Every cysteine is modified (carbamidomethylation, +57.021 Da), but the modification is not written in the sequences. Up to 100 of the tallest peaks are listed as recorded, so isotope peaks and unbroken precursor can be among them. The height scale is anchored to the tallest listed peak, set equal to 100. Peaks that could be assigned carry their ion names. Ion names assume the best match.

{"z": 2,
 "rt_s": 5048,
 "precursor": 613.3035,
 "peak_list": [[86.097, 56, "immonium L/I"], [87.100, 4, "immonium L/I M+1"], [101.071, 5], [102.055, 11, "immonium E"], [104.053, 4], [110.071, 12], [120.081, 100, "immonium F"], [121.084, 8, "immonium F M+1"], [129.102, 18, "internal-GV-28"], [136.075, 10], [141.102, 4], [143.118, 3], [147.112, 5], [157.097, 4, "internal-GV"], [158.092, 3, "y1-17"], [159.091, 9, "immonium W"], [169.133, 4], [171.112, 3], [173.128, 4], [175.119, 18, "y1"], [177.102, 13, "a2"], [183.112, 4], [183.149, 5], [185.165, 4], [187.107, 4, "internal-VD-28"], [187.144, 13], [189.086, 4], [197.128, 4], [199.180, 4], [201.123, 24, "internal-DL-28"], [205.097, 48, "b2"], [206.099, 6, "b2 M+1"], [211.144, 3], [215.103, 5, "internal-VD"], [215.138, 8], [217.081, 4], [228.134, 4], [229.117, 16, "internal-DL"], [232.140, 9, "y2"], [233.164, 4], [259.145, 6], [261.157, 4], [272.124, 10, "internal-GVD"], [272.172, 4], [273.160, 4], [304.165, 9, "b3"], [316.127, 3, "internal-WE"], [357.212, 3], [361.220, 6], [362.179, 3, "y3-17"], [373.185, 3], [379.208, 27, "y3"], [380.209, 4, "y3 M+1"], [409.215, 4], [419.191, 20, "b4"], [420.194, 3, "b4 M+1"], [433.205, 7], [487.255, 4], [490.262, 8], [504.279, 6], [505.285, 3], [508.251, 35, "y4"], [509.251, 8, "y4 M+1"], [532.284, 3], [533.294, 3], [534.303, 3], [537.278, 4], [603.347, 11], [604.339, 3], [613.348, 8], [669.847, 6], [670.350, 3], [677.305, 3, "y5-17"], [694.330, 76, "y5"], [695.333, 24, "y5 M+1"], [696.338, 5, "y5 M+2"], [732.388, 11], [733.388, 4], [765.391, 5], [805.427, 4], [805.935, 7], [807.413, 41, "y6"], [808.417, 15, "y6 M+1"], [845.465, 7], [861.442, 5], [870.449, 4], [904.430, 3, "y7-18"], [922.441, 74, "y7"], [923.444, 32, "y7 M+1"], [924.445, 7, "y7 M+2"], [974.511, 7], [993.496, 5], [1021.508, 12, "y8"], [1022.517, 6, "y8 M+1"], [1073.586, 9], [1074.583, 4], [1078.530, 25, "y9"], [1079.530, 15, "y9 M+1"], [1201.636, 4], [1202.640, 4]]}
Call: FGVDLWEFGR
Match probability: 0.99
Other contenders: none close
Modifications: none
Formula: C59H80N14O15
Calculated monoisotopic mass: 1224.5928 Da
Matched intensity: 73%
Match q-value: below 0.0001
Stretches of unproven order: none

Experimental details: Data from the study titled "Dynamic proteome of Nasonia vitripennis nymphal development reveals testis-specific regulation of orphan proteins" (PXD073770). Sample: Nasonia vitripennis. For digestion, trypsin was used. Measurements were performed with Q Exactive HF as the instrument.